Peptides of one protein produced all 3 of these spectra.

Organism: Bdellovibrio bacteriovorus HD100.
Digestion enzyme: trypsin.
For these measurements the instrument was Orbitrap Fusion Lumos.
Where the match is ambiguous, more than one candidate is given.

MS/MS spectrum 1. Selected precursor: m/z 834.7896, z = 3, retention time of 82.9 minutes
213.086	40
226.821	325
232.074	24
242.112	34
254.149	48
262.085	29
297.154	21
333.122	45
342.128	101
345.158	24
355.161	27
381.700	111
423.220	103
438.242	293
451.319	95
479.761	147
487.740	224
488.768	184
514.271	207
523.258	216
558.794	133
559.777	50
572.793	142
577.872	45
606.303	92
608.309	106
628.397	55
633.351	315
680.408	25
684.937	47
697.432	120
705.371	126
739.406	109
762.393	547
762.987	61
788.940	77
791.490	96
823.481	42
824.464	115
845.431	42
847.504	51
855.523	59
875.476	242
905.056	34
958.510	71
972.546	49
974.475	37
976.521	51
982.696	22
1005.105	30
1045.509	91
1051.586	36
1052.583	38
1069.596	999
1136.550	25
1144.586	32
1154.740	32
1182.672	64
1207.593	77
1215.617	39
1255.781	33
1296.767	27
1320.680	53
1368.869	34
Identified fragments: y11 = 1069.596, b5 = 762.393, b6 = 875.476, b4 = 705.371, y7 = 697.432, b3 = 606.303, b9 = 1207.593, b7-H2O = 958.510, y12 = 1182.672, b10 = 1320.680, b7 = 976.521, y10 = 972.546, int(PGV) = 254.149, int(TC(cam)A) = 333.122, y11-H2O isotope = 1052.583, y11-H2O = 1051.586, y7-NH3 = 680.408, b8 = 1136.550, int(C(cam)AL) = 345.158
Match: (tmtpro)-GEDVGITC(cam)ALIPSSTPGVVLGR, near certain

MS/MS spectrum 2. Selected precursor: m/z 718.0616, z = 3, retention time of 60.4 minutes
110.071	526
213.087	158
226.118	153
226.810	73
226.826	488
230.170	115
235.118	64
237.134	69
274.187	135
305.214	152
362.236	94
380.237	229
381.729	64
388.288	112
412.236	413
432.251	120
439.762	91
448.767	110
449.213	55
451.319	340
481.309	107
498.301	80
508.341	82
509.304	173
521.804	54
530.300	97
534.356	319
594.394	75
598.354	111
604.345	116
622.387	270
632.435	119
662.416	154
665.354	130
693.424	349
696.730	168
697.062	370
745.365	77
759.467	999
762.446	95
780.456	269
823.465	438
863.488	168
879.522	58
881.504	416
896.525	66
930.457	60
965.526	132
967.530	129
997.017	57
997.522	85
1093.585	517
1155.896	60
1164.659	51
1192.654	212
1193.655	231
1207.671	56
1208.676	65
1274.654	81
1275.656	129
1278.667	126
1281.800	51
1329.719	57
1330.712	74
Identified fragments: y4-CH4SO = 759.467, imm(H) = 110.071, b8 = 1093.585, y4 = 823.465, b6 = 881.504, y4++ = 412.236, p-CH4SO+++ isotope = 697.062, b4 = 693.424, y1 = 451.319, y2-CH4SO = 534.356, b3 = 622.387, b5 = 780.456, b9 isotope = 1193.655, y4-CH4SO++ = 380.237, b9 = 1192.654, b2 = 509.304, p-CH4SO+++ = 696.730, b6-H2O = 863.488, int(PD) = 213.087, y3-CH4SO = 662.416, int(PQ) = 226.118, cleaved tag = 305.214, b10++ = 665.354, y2 = 598.354, a2 = 481.309, y6++ = 530.300, b5-H2O = 762.446, b1 = 362.236, y6-CH4SO++ = 498.301, a3 = 594.394, b10 isotope = 1330.712, int(VH) = 237.134, y5-CH4SO = 896.525, y8-CH4SO isotope = 1208.676, int(HP) = 235.118, b10 = 1329.719, y8-CH4SO = 1207.671, int(PDVH) = 449.213, a9 = 1164.659
Match: (tmtpro)-GFLASTPDVHPQM(ox)K(tmtpro), near certain

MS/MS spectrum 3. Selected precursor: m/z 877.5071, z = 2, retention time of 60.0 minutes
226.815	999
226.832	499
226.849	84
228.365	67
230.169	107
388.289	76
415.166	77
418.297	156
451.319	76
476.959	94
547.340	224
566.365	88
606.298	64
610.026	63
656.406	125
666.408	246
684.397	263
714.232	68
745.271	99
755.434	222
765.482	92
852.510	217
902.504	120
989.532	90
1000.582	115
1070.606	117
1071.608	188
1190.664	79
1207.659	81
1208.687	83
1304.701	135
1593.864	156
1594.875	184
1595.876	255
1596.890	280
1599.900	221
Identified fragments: b3 = 684.397, y3 = 666.408, b2 = 547.340, b4 = 755.434, y5 = 852.510, b1 = 418.297, a3 = 656.406, b5 = 902.504, y7 = 1070.606, y4 = 765.482, b6 = 989.532, y8 = 1207.659, y1 = 451.319
Match: (tmtpro)-LEHAFSVTNK(tmtpro), near certain

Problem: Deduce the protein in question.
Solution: Acyl-coenzyme A dehydrogenase (Bd2174, Q6ML47).

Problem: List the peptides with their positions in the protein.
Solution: GEDVGITCALIPSSTPGVVLGR (313-334), GFLASTPDVHPQMK (570-583), LEHAFSVTNK (738-747).

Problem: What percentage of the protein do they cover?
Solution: 46 of the 816 residues, or 6%.